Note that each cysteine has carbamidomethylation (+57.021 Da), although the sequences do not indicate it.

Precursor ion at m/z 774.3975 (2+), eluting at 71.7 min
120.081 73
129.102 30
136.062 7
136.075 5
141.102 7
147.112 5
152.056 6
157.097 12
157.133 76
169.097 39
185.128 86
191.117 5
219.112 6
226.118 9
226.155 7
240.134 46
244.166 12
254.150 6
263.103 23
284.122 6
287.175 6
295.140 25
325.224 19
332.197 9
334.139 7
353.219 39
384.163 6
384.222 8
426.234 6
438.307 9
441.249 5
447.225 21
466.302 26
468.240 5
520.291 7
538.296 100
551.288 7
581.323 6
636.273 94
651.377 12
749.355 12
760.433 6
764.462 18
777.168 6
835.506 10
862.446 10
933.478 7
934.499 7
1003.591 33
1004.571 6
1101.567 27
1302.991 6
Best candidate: LAFDPAALLPGAS(+79.97)PK [confident, 99%]
Calculated monoisotopic mass: 1546.7796 Da; Intensity explained: 85%; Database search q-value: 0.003; Protein match: CapZ-interacting protein (Rcsd1, Q3UZA1); Neutral mass: 1546.780 Da; Order not shown by the fragments: L1-A2, P5-A6, P10-S13
Peaks accounted for: y6-98 = 538.296, y6 = 636.273, b2 = 185.128, a2 = 157.133, Imm-F = 120.081, int PAA = 240.134, int PAAL = 353.219, int PA = 169.097, y11-98 = 1003.591, y1-18 = 129.102, y11 = 1101.567, int PAALL = 466.302, int FD = 263.103, b4 = 447.225, y8-98 = 764.462, y7 = 749.355, y2 = 244.166, y7-98 = 651.377, y8 = 862.446, y9-98 = 835.506, int PGA = 226.118, b3 = 332.197, y4-98 = 384.222, int PA-28 = 141.102, y2-18 = 226.155, y9 = 933.478, int AFD = 334.139, y11^2 = 551.288, int AF = 219.112, int DPA = 284.122, int AF-28 = 191.117, y1 = 147.112, y5-98 = 441.249

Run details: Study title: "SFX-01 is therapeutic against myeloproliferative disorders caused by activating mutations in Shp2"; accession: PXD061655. Derived from Mus musculus. Experimental condition: material: CD11b+ myeloid bone marrow cells; genotype: Ptpn11 D61G heterozygous; time: 2 h; medium: serum-free medium; extract: TiO2-enriched phosphopeptides. Digested with trypsin. The data come from Q Exactive.